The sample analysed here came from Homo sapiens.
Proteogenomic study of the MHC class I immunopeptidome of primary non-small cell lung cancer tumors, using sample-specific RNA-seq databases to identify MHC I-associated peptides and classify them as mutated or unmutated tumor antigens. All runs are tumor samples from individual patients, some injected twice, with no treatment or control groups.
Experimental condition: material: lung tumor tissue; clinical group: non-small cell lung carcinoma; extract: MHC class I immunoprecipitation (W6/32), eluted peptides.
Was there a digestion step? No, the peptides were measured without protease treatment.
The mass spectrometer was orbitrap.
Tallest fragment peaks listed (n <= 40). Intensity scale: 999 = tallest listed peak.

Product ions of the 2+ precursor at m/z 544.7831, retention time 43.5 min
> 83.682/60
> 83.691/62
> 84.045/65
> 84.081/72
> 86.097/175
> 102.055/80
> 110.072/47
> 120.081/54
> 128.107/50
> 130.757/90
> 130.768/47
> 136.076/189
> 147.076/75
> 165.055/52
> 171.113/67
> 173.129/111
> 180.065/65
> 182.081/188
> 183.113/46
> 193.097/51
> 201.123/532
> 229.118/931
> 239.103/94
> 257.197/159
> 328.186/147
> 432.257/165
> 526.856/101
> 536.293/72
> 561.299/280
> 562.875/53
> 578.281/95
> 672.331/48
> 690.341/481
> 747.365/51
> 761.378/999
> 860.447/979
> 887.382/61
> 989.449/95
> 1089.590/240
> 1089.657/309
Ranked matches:
- VEVAEESGRL (0.99)
Theoretical neutral mass: 1087.5510 Da | Intensity explained: 66% | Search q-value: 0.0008 | Residues the ladder does not order: V1-E2, S7-L10
Fragment matches:
761.378 y7
860.447 y8
229.118 b2
201.123 a2
690.341 y6
561.299 y5
86.097 L/I immonium
432.257 y4
328.186 b3
102.055 E immonium
171.113 int(VA)
84.045 E-H2O immonium
672.331 y6-H2O